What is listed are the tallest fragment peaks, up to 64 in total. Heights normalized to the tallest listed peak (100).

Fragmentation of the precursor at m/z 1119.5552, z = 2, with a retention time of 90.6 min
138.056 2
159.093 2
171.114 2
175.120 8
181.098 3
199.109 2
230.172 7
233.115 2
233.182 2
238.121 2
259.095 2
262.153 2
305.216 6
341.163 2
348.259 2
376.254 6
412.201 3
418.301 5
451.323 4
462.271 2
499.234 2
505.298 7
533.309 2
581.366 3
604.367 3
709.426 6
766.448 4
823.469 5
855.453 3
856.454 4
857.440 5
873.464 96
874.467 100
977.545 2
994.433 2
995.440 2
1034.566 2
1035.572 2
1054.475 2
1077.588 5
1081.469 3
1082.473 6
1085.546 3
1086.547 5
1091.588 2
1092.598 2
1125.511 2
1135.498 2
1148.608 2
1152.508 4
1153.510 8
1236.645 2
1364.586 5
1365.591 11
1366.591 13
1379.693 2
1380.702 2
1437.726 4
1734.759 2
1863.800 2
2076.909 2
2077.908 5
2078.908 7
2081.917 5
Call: [TMTpro]-LYQGGPGGGGSSGGPTIEEVD
Confidence: 0.90
Modifications: a TMTpro tag on the N-terminus
Theoretical neutral mass: 2237.0773 Da
Mass error: +8.3 ppm
Share of listed intensity explained: 11%
Bonds covered: 11 of 20
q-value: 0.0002
Protein: Heat shock-related 70 kDa protein 2 (Hspa2, P17156)
Organism: Mus musculus
Measured neutral mass: 2237.096 Da
Ions assigned: y2 at 233.115 | tag ion at 305.216 | b1 at 418.301 | b2 at 581.366 | b3 at 709.426 | b4 at 766.448 | b5 at 823.469 | b7 at 977.545 | b8 at 1034.566 | b8 isotope at 1035.572 | b9 at 1091.588 | b9 isotope at 1092.598 | b10 at 1148.608 | b13 at 1379.693 | b13 isotope at 1380.702

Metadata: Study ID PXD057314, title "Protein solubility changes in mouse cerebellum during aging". Sample: Mus musculus. Recorded for this sample: run type: fraction series; material: cerebellum; fraction: 54. The digestion used trypsin. Instrument: Orbitrap Exploris 480; fragmentation: HCD.